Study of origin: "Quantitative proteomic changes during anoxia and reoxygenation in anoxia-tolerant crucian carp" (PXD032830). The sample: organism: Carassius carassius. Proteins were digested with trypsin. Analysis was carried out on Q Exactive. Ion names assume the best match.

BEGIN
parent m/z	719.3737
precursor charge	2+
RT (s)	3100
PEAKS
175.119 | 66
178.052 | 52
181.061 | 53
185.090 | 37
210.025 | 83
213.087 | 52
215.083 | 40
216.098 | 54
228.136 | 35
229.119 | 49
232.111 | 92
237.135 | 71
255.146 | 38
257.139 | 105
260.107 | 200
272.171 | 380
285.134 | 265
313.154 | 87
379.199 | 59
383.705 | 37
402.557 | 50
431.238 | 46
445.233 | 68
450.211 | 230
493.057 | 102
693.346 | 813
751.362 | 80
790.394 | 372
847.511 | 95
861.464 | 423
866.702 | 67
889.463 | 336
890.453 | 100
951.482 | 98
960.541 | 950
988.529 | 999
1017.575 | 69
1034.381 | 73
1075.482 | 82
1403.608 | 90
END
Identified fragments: y2 313.154; y3 450.211; b6 693.346; b7 790.394; b8 889.463; b8 2+ 445.233; b9 988.529; a8 861.464; a9 960.541; int EV 229.119; int VH 237.135; int HF-CO 257.139; int HF 285.134
Peptide: RHGEVNPVVHFF
How sure: possible
Measured neutral mass: 1436.733 Da